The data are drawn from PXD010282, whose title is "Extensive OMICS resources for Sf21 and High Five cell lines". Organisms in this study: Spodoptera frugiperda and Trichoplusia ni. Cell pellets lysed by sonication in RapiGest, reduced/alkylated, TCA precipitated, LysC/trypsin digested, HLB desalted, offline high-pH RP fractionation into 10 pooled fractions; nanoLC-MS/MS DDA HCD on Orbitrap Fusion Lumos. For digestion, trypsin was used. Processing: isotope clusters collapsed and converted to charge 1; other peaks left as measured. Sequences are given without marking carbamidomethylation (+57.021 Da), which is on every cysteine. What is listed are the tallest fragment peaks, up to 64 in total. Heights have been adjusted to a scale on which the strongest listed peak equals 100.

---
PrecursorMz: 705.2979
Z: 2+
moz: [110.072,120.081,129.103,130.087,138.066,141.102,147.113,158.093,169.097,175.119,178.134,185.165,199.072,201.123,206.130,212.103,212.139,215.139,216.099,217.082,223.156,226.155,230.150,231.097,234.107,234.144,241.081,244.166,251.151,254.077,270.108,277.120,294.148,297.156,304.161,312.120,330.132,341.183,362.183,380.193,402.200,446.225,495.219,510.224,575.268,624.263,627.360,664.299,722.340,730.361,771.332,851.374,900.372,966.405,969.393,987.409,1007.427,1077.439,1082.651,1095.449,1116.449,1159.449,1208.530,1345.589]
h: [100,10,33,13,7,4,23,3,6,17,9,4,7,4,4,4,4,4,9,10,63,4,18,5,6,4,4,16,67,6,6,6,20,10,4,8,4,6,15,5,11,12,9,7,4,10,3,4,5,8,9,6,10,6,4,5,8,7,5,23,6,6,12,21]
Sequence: HLEDEFESEM(ox)K (almost certain)
Mods: oxidation on M10
Precursor mass error: -0.3 ppm
Bond coverage: 9 of 10
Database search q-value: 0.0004
Neutral mass: 1408.581 Da
Annotation: 110.072 imm(H); 120.081 imm(F); 129.103 y1-H2O; 130.087 y1-NH3; 147.113 y1; 199.072 internal ES-H2O; 217.082 internal ES; 223.156 a2; 230.150 y2-CH4SO; 251.151 b2; 277.120 y2-NH3; 294.148 y2; 362.183 b3-H2O; 380.193 b3; 446.225 y4-CH4SO; 495.219 b4; 510.224 y4; 575.268 y5-CH4SO; 624.263 b5; 722.340 y6-CH4SO; 771.332 b6; 851.374 y7-CH4SO; 900.372 b7; 966.405 y8-CH4SO; 969.393 b8-H2O; 987.409 b8; 1095.449 y9-CH4SO; 1116.449 b9; 1159.449 y9; 1208.530 y10-CH4SO